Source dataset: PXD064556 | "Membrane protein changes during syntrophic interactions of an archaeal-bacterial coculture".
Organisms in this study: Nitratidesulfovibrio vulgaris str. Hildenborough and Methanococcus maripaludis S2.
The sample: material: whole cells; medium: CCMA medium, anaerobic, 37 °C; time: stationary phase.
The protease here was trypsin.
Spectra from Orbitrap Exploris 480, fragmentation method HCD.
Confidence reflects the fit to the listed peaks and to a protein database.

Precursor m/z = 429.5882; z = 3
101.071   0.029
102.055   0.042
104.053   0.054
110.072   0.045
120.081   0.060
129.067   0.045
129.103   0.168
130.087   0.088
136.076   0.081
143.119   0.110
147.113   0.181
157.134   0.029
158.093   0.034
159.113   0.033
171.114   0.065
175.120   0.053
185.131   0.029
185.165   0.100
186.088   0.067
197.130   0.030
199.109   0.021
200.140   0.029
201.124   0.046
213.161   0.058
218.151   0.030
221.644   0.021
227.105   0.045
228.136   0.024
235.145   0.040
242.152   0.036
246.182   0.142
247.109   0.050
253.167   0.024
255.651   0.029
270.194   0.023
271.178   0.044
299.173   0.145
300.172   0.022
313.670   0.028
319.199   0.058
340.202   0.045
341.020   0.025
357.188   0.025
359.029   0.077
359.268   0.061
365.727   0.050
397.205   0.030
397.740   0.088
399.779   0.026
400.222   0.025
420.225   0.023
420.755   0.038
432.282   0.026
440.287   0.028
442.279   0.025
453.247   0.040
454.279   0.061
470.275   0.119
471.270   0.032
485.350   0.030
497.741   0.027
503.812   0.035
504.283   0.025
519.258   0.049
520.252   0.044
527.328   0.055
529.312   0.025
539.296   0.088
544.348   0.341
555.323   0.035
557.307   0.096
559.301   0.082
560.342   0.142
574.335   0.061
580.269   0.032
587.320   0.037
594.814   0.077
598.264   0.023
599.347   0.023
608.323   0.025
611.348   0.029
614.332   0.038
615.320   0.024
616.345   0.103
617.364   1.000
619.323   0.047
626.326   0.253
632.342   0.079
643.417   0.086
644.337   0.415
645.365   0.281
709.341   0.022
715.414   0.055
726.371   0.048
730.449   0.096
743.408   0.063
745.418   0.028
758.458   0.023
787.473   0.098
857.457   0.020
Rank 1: IRAESSVNALVK
Assignment confidence: 0.99
PTMs: none; Precursor error: +5.7 ppm; Intensity explained: 37%; Backbone bonds with an ion: 9 of 11; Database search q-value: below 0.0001; Protein match: PBS lyase HEAT domain protein repeat-containing protein (DVU_2077, Q72AC0); Residues: 183-194; Organism: Nitratidesulfovibrio vulgaris; Order taken from the database: I1-R2, A3-E4
Fragment annotation: 102.055 is E immonium; 129.103 is y1-H2O; 130.087 is y1-NH3; 147.113 is y1; 246.182 is y2; 253.167 is b2-NH3; 270.194 is b2; 313.670 is b6-H2O^2; 357.188 is internal RAE; 359.268 is y3; 365.727 is y7^2; 420.225 is b8-H2O^2; 442.279 is a4; 453.247 is b4-NH3; 470.275 is b4; 529.312 is a5; 539.296 is b5-H2O; 544.348 is y5; 557.307 is b5; 616.345 is a6; 626.326 is b6-H2O; 643.417 is y6; 644.337 is b6; 715.414 is a7; 730.449 is y7; 743.408 is b7; 857.457 is b8
Likely also present: AGIGGALTAK, charge 2, m/z 429.76; its peaks: 129.067 is b2; 218.151 is y2; 242.152 is b3; 299.173 is b4; 319.199 is y3; 432.282 is y4; 560.342 is y6; 617.364 is y7; 787.473 is y9